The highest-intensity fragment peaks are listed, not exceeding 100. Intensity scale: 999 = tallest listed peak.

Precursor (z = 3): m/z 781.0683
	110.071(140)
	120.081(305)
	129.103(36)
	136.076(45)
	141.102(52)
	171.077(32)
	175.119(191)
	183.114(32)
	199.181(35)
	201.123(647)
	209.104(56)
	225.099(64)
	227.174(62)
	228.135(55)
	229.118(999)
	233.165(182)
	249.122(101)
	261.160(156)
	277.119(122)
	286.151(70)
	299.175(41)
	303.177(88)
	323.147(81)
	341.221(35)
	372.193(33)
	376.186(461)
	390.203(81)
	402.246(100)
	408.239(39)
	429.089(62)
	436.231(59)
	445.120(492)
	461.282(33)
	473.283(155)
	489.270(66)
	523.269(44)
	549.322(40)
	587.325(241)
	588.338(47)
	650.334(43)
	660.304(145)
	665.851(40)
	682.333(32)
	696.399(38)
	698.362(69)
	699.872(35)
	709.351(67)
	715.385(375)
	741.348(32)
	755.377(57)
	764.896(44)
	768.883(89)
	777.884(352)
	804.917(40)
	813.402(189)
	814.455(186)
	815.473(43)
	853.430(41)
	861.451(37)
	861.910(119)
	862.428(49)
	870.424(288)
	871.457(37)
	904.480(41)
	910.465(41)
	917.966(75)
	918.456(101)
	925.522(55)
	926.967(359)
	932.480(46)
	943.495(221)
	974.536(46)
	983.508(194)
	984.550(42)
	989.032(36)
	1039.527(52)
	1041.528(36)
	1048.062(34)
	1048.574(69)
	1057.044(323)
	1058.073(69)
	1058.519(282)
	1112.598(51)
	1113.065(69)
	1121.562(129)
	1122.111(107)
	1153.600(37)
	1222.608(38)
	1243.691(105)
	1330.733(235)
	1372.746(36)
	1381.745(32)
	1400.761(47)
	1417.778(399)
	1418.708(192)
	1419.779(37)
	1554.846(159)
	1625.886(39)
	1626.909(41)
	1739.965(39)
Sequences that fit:
* VEFLLNAHSSK[+57.0215]DEVQNAVQR [75%]
Measured neutral mass: 2340.183 Da
Peaks accounted for:
  110.07 immonium H
  120.08 immonium F
  175.12 y1
  199.18 int(LL-CO)
  201.12 a2
  209.10 int(AH)
  225.10 int(HS)
  227.17 int(LL)
  228.14 int(LN)
  229.12 b2
  233.17 int(FL-CO)
  249.12 int(EF-CO)
  261.16 int(FL)
  277.12 int(EF)
  286.15 y2-NH3
  299.18 int(LNA)
  303.18 y2
  323.15 int(NAH)
  341.22 int(LLN)
  372.19 int(EFL-H2O)
  376.19 b3
  390.20 int(EFL)
  402.25 y3
  436.23 int(LNAH)
  461.28 a4
  473.28 y4
  489.27 b4
  587.33 y5
  588.34 y5 isotope
  709.35 y12++
  715.39 y6
  755.38 b13-H2O++
  768.88 y13-H2O++
  777.88 y13++
  813.40 y14++
  814.46 y7
  861.91 y15-NH3++
  870.42 y15++
  917.97 y16-H2O++
  918.46 y16-NH3++
  926.97 y16++
  943.50 y8
  983.51 y17++
  1057.04 y18++
  1058.52 y9
  1121.56 y19++

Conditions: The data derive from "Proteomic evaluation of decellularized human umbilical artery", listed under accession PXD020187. The sample under study is from Homo sapiens. Digested with trypsin. Mass spectrometer: LTQ. Fragmentation method: HCD.